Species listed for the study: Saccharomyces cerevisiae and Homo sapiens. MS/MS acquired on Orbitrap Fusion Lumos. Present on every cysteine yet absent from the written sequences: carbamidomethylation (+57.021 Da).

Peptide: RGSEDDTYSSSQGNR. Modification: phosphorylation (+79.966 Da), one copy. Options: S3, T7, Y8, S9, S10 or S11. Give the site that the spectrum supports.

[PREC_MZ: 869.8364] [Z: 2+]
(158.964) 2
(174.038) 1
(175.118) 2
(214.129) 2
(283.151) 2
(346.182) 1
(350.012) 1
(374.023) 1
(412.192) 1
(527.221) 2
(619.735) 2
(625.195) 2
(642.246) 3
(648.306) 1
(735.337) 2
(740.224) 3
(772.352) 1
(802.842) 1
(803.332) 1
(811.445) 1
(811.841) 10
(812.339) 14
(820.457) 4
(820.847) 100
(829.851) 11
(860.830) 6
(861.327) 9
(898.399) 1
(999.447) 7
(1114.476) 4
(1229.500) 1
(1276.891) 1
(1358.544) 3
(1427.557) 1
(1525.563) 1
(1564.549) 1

S3 carries the modification: RGS[Phospho]EDDTYSSSQGNR. The evidence from y9 at 999.447, y10 at 1114.476 and y12 at 1358.544 fits S3 and not T7. y9 at 999.447, y10 at 1114.476 and y12 at 1358.544 can be matched with the modification on S3, but not with it on Y8. y9 at 999.447, y10 at 1114.476 and y12 at 1358.544 will fit S3 but will not fit S9.

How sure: 0.99
What each peak is:
175.118	y1
346.182	y3
648.306	y6
735.337	y7
898.399	y8
999.447	y9
1114.476	y10
1229.500	y11
1358.544	y12
214.129	b2
625.195	b5
740.224	b6
1564.549	b14
1427.557	y13-H3PO4
283.151	b3-H3PO4
412.192	b4-H3PO4
527.221	b5-H3PO4
642.246	b6-H3PO4
820.847	parent-H3PO4++
860.830	parent-H2O++
861.327	parent-NH3++